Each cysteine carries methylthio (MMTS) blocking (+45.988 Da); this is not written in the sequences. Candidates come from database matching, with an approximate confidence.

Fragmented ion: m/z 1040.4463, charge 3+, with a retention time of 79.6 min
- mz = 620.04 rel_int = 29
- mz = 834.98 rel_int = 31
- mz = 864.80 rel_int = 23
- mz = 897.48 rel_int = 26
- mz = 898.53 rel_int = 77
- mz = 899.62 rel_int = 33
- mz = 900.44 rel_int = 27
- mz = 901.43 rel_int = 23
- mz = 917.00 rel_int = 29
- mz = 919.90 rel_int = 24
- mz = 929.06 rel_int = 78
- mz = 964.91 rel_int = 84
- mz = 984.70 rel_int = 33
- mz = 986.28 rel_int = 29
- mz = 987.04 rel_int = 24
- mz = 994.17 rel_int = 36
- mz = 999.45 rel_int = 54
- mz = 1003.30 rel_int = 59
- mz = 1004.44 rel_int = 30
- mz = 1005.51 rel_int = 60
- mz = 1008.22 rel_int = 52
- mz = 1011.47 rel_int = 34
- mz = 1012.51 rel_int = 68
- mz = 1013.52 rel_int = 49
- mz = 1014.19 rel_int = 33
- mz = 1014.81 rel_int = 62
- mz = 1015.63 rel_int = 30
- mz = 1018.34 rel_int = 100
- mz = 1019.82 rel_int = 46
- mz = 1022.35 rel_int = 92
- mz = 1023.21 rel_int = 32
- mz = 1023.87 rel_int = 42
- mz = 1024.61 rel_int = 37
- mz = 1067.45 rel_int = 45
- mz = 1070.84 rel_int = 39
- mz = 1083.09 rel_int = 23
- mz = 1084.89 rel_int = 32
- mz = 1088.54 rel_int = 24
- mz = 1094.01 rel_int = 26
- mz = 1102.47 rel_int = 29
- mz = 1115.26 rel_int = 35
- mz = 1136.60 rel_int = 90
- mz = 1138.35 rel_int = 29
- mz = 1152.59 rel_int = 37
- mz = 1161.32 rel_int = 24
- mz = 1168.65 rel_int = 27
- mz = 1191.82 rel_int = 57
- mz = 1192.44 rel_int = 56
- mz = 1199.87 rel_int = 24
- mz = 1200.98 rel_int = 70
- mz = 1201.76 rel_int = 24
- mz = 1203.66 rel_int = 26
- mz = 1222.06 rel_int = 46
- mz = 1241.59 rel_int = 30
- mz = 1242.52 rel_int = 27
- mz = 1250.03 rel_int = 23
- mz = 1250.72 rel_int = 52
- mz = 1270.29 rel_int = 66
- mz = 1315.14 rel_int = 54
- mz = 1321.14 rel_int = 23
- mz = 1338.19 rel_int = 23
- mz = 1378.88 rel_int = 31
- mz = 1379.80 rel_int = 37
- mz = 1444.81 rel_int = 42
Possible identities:
#1 MTEEEVEMLVAGHEDSN(+0.98)GCINYEAFVR: 0.75
#2 MTEEEVEMLVAGHEDSNGCIN(+0.98)YEAFVR: 0.15
From protein: Myosin light polypeptide 6 (MYL6, P60660)
Protein positions: 120-146
Protein's organism: Homo sapiens
Explained peaks for the leading candidate:
  898.53 y7
  1011.47 y8 +I
  964.91 y17^2
  1014.81 y18^2 +V
  1070.84 y19^2 +L
  1136.60 y20^2 +M
  1200.98 y21^2 +E
  1250.72 y22^2 +V
  1379.80 y24^2 +EE
  1168.65 b21^2
  1250.03 b22^2 +Y
  1102.47 b20-H2O^2
  620.04 b5 or y16^3
  899.62 y7 13C

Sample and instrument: The study's record names Caenorhabditis elegans and Homo sapiens. Sample conditions: material: whole worms; extract: anti-HA immunoprecipitate; method: Orbitrap Fusion, CID ion trap. Proteins were digested with trypsin. Ion dissociation was performed by CID. Expect fragment mass errors of up to 0.5 m/z.